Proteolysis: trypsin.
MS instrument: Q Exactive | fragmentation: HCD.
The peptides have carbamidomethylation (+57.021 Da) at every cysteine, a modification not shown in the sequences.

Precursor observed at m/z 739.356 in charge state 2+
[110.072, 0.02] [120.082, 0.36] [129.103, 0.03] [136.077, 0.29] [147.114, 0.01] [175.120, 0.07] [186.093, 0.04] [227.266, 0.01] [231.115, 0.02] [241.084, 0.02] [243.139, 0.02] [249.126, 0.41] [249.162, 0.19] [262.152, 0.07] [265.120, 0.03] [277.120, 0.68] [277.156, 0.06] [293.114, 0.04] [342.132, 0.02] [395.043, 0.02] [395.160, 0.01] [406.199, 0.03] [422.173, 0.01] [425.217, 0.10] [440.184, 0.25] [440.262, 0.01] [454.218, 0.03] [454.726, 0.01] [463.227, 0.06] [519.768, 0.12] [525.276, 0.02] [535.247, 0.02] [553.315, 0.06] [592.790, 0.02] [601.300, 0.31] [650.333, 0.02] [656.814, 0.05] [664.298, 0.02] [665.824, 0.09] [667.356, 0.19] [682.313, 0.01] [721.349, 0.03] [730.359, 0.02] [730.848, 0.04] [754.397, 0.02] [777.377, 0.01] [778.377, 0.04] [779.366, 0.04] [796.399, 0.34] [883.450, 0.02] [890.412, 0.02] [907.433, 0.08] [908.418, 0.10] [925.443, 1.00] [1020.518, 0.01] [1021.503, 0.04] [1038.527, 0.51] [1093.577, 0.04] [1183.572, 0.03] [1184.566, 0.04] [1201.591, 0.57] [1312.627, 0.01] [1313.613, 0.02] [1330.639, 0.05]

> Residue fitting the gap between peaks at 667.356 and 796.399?
Observed difference: 129.043. Matching residue: glutamate (E). Residue mass: 129.043.

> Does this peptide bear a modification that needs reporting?
No modifications to list.

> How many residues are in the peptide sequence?
11 residues long.

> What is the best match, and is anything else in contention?
FEYIEENKYSR - high, 99%

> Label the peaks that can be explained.
mz,ion
120.082,immonium F
136.077,immonium Y
175.120,y(1)
249.126,a(2)
249.162,int. YI-CO
262.152,y(2)
265.120,int. EY-CO
277.120,b(2)
277.156,int. YI
293.114,int. EY
406.199,int. EYI
422.173,b(3)-H2O
425.217,y(3)
440.184,b(3)
454.218,y(7)-H2O²⁺
463.227,y(7)²⁺
519.768,y(8)²⁺
535.247,int. EYIE
553.315,y(4)
592.790,y(9)-NH3²⁺
601.300,y(9)²⁺
650.333,y(5)-NH3
656.814,y(10)-H2O²⁺
664.298,b(5)-H2O
665.824,y(10)²⁺
667.356,y(5)
682.313,b(5)
730.848,prec-NH3²⁺
779.366,y(6)-NH3
796.399,y(6)
907.433,y(7)-H2O
908.418,y(7)-NH3
925.443,y(7)
1020.518,y(8)-H2O
1021.503,y(8)-NH3
1038.527,y(8)
1183.572,y(9)-H2O
1184.566,y(9)-NH3
1201.591,y(9)
1312.627,y(10)-H2O
1313.613,y(10)-NH3
1330.639,y(10)